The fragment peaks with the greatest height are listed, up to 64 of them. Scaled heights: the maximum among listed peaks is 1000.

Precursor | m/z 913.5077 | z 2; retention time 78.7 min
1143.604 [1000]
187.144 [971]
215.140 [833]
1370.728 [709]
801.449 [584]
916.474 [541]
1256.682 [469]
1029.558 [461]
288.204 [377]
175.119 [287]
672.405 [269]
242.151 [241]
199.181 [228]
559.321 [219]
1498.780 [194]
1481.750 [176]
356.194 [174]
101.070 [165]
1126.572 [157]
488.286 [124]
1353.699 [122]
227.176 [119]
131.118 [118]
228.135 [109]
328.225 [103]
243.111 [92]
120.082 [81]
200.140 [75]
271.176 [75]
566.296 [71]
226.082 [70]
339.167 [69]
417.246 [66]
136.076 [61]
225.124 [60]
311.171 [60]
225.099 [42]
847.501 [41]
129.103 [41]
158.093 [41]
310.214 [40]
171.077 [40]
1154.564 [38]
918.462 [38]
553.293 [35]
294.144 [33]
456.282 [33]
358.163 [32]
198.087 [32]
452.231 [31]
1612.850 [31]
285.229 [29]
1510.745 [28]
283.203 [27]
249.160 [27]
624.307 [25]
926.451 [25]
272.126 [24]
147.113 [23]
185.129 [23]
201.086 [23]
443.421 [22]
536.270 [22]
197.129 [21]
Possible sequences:
1) TLLQNLNLDELAAELR - 50%
2) TLLQNINLDELAAELR - 50%
These differ only by I and L, which have the same mass.
Neutral mass: 1825.001 Da
Marked peaks under the best match:
175.119	y1
288.204	y2
417.246	y3
488.286	y4
559.321	y5
672.405	y6
801.449	y7
916.474	y8
1029.558	y9
1143.604	y10
1256.682	y11
1370.728	y12
1498.780	y13
215.140	b2
328.225	b3
456.282	b4
158.093	y1-NH3
271.176	y2-NH3
1126.572	y10-NH3
1353.699	y12-NH3
1481.750	y13-NH3
197.129	b2-H2O
310.214	b3-H2O
187.144	a2
185.129	internal LA
199.181	internal LL-CO
200.140	internal NL-CO
201.086	internal AE
227.176	internal LL
228.135	internal NL
242.151	internal LQ
243.111	internal QN
272.126	internal AAE
356.194	internal LQN
358.163	internal LDE
101.070	imm(Q)

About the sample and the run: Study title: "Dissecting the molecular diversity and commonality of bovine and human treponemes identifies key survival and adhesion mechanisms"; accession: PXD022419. Recorded for this sample: material: cell pellet. enzyme=trypsin. What were the spectra measured on? Q Exactive.